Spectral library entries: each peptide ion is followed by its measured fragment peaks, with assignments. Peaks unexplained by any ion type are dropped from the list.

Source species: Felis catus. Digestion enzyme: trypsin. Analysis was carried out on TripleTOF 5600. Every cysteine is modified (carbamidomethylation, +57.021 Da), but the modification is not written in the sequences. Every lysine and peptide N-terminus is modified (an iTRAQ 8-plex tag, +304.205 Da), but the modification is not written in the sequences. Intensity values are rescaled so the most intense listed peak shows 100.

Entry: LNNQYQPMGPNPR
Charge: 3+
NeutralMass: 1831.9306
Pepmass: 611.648
Mz: [136.075, 212.103, 229.091, 255.144, 269.126, 272.171, 286.123, 305.210, 369.187, 418.302, 483.271, 523.268, 532.333, 540.292, 646.381, 671.328, 768.386, 774.446, 879.424, 896.430, 937.491]
rel_int: [41, 5, 7, 13, 5, 8, 7, 11, 6, 24, 11, 5, 19, 31, 5, 16, 100, 30, 6, 11, 9]
assignment: ["immonium Y", "internal PN", "internal NN", "y2-NH3", "internal GPN", "y2", "internal PMG", "whole tag", "y3-NH3", "b1", "y4", "y5-NH3", "b2", "y5", "b3", "y6", "y7", "b4", "y8-NH3", "y8", "b5"]
Chance of being right: 99%

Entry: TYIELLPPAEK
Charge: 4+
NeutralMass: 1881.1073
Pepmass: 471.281
Mz: [136.076, 406.255, 423.250, 451.311, 541.315, 569.308, 580.355, 682.399, 811.455]
rel_int: [100, 55, 29, 40, 32, 58, 40, 32, 72]
assignment: ["immonium Y", "b1", "y5^2", "y1", "a2", "b2", "y2", "b3", "b4"]
Chance of being right: 99%

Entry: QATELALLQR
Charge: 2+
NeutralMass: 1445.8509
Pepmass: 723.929
Mz: [175.119, 286.150, 433.268, 600.382, 713.469, 842.510, 918.524, 943.564, 1014.568, 1014.598, 1031.601]
rel_int: [96, 29, 100, 26, 51, 35, 65, 49, 55, 99, 36]
assignment: ["y1", "y2-NH3", "b1", "y5", "y6", "y7", "b6", "y8", "b7-NH3", "y9", "b7"]
Chance of being right: 99%